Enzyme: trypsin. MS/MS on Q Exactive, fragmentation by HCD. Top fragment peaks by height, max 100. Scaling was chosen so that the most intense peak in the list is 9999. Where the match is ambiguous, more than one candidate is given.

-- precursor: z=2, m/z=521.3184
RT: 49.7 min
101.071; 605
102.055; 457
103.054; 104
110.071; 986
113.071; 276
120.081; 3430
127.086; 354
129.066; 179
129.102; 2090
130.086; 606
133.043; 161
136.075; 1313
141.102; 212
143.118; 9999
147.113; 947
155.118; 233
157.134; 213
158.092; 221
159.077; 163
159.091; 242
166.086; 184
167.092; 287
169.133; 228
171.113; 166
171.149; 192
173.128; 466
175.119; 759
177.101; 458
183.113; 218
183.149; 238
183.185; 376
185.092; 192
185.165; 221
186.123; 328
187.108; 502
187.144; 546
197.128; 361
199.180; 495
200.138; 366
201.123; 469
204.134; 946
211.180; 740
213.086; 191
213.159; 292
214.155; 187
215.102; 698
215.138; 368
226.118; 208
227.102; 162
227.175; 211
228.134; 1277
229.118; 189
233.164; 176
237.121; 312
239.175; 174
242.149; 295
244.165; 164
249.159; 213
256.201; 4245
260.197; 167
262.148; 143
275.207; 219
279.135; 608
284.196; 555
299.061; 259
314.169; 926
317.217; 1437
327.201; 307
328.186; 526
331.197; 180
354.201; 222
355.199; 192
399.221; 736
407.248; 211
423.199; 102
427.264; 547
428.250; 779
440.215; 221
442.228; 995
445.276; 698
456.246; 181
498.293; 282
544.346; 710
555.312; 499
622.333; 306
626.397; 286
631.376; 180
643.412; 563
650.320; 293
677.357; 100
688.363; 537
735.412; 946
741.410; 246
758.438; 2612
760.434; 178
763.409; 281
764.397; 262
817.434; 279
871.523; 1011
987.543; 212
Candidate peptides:
- [Carbamidomethyl]-LLDVVQIGK	90%
PTMs: carbamidomethylation on the N-terminus; Chemical formula: C47H84N12O14; Error: -0.7 ppm; Intensity explained: 61%; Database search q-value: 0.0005; Precursor neutral mass: 1040.622 Da
Peaks accounted for:
101.071,imm Q
129.102,y1-H2O
130.086,y1-NH3
143.118,a1
147.113,y1
171.113,b1
186.123,y2-H2O
187.108,y2-NH3
200.138,internal VQ-CO
201.123,internal LD-CO
204.134,y2
214.155,internal QI-CO
215.102,internal DV
228.134,internal VQ
229.118,internal LD
242.149,internal QI
256.201,a2
284.196,b2
314.169,internal DVV
317.217,y3
327.201,internal VVQ
328.186,internal LDV
399.221,b3
427.264,y8-H2O²⁺
428.250,y4-NH3
442.228,internal DVVQ
445.276,y4
498.293,b4
544.346,y5
643.412,y6
741.410,y7-NH3
758.438,y7
871.523,y8